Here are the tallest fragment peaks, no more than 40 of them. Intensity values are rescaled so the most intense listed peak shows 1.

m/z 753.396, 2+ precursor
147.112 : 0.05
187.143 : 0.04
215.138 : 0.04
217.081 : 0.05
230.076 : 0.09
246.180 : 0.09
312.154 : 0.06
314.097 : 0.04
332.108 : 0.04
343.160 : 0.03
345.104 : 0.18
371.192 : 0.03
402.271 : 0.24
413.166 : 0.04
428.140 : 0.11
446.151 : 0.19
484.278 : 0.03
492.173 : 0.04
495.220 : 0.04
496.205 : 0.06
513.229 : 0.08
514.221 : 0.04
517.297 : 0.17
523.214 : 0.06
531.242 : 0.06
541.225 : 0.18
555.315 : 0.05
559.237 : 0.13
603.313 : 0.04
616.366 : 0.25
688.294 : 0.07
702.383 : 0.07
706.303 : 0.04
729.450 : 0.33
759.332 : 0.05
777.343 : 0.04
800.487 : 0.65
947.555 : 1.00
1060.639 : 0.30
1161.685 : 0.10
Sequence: GGDDTLFALVDGVVK (prob. 99%)
Modifications: none | Formula: C67H108N16O23 | Monoisotopic mass: 1504.7773 Da | Cleavages seen: 11 of 14 | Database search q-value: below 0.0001 | Neutral mass: 1504.777 Da
What each peak is: 147.112 -> y1; 246.180 -> y2; 402.271 -> y4; 517.297 -> y5; 616.366 -> y6; 729.450 -> y7; 800.487 -> y8; 947.555 -> y9; 1060.639 -> y10; 1161.685 -> y11; 230.076 -> b3; 345.104 -> b4; 446.151 -> b5; 559.237 -> b6; 706.303 -> b7; 777.343 -> b8; 428.140 -> b5-H2O; 541.225 -> b6-H2O; 688.294 -> b7-H2O; 759.332 -> b8-H2O; 531.242 -> a6; 187.143 -> int(TL-CO); 215.138 -> int(TL); 217.081 -> int(DT); 314.097 -> int(DDT-H2O); 332.108 -> int(DDT); 371.192 -> int(VDGV)

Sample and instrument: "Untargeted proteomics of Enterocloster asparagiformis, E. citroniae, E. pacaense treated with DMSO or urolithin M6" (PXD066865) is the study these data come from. The sample: material: cell lysate; treatment: vehicle (DMSO); time: 4 h. Proteins were cut into peptides with trypsin. For these measurements the instrument was Orbitrap Fusion.